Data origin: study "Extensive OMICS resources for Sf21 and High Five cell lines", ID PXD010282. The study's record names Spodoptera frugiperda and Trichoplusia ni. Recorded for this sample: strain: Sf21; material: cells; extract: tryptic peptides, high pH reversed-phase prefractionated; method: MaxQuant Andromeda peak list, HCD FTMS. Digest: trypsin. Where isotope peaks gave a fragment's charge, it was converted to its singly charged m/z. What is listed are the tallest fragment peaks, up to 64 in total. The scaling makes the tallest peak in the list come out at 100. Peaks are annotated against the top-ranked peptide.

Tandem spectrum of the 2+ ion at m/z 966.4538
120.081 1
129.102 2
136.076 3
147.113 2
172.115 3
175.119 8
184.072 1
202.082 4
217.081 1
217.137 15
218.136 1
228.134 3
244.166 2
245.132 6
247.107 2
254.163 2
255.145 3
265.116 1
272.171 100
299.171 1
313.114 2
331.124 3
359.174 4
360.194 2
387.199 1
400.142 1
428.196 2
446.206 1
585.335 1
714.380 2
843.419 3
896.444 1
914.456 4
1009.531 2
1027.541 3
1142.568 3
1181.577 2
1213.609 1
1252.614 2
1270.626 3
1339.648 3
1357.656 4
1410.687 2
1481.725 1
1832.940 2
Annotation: 175.119 y1 +R; 272.171 y2 +P; 387.199 y3 +D; 585.335 y5 +VV; 714.380 y6 +E; 843.419 y7 +E; 914.456 y8 +A; 1027.541 y9 +L; 1142.568 y10 +D; 1213.609 y11 +A; 1270.626 y12 +G; 1357.656 y13 +S; 245.132 b2 +MI; 359.174 b3 +N; 446.206 b4 +S; 254.163 y2-18; 255.145 y2-17; 896.444 y8-18; 1009.531 y9-18; 1252.614 y12-18; 1339.648 y13-18; 428.196 b4-18; 217.137 a2; 184.072 internal NS-18; 202.082 internal NS; 217.081 internal SE; 228.134 internal IN; 313.114 internal NSE-18; 331.124 internal NSE
Best hit: MINSESGADLAEEVVDPR
Match probability: 0.99
Monoisotopic mass: 1930.8942 Da; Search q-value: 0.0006; Source protein: SFRICE_017516 (LOC118272199, A0A2H1X1V8); Position in protein: 9-26; Organism: Spodoptera frugiperda; Precursor neutral mass: 1930.893 Da